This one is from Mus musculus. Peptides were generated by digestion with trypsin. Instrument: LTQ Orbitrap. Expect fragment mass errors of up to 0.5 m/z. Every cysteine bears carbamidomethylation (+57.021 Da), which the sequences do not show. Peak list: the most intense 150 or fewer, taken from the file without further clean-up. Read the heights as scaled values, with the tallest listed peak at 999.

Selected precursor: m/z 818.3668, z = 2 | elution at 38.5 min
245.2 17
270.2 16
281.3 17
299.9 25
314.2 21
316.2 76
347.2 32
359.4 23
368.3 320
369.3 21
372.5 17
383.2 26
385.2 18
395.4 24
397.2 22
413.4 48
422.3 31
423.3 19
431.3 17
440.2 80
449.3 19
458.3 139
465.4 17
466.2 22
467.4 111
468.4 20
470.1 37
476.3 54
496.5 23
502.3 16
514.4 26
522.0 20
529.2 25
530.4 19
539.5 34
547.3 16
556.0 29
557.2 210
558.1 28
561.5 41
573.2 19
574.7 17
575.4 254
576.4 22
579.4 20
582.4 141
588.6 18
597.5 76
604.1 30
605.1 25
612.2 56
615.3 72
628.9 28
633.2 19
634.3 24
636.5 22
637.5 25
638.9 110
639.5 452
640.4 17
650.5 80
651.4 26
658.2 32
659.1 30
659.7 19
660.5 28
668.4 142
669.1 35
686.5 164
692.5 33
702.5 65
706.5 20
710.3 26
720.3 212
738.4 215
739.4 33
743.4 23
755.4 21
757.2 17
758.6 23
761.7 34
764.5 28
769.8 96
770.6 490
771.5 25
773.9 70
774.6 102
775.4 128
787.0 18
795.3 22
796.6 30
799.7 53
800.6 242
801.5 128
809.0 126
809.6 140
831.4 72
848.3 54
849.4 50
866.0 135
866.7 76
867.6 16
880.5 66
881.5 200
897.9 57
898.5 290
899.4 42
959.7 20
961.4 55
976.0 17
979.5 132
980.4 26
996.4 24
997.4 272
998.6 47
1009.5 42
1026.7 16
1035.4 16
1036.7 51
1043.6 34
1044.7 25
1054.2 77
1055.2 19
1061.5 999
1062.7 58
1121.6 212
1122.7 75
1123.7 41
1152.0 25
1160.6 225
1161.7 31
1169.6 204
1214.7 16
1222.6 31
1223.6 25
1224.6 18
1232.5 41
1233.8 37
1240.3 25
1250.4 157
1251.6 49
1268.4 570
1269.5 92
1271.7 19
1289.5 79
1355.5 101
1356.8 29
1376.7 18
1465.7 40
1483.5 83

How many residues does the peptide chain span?
Peptide length = 15 residues.

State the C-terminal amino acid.
Lysine (K)

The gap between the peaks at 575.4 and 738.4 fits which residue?
The gap comes to 163.0. The residue that fits is tyrosine (Y), residue mass 163.1.

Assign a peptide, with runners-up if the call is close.
SGDSEVYQMGDVSQK[+6.0201]
Posterior probability: 99%

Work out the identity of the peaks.
347.2 b(4), 368.3 y(3), 369.3 y(3)+i, 458.3 b(5)-H2O, 467.4 y(4), 468.4 y(4)+i, 476.3 b(5), 557.2 b(6)-H2O, 558.1 b(6)-H2O+i, 575.4 b(6), 576.4 b(6)+i, 582.4 y(5), 639.5 y(6), 640.4 y(6)+i, 720.3 b(7)-H2O, 738.4 b(7), 739.4 b(7)+i, 770.6 y(7), 771.5 y(7)+i, 809.6 p-H2O(2+), 880.5 y(8)-H2O, 881.5 y(8)-NH3, 898.5 y(8), 899.4 y(8)+i, 979.5 b(9)-H2O, 997.4 b(9), 1043.6 y(9)-H2O, 1044.7 y(9)-H2O+i, 1061.5 y(9), 1062.7 y(9)+i, 1160.6 y(10), 1161.7 y(10)+i, 1169.6 b(11), 1268.4 b(12), 1269.5 b(12)+i, 1355.5 b(13), 1465.7 b(14)-H2O, 1483.5 b(14)

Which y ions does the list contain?
y3, y4, y5, y6, y7, y8, y9 and y10.

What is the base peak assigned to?
m/z 1061.5 is identified as y(9), representing the last 9 residues (YQMGDVSQK), charge 1+.

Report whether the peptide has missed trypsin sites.
None were missed.

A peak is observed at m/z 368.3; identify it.
m/z 368.3, ion y(3), the last 3 residues (SQK), charge 1+.